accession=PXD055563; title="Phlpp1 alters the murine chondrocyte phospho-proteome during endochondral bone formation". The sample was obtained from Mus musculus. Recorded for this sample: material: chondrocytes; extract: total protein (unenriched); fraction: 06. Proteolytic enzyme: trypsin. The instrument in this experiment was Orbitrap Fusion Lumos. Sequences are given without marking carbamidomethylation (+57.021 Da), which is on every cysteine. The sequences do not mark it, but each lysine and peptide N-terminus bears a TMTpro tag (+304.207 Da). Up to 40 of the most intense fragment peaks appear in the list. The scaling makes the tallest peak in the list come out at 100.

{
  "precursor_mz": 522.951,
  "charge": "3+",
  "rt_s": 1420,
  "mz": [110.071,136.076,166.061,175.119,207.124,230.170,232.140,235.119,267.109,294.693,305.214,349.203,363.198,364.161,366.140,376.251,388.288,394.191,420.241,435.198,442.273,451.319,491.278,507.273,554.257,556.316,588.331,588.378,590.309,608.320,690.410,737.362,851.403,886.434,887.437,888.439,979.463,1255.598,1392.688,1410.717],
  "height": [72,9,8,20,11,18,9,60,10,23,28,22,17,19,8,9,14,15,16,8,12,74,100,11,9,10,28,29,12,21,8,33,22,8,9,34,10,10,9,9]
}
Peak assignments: 451.32 -> y1; 588.38 -> y2; 294.69 -> y2++; 420.24 -> b1; 507.27 -> b2; 608.32 -> b3; 737.36 -> b4; 851.40 -> b5; 979.46 -> b6; 590.31 -> b3-H2O; 110.07 -> imm(H); 305.21 -> tag ion
ID: DSTENQHK (prob. 0.99)
Modified residues: only the fixed ones | Backbone bonds with an ion: 7 of 7 | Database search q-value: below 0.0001 | Organism: Mus musculus | Precursor neutral mass: 1565.831 Da | Order taken from the database: none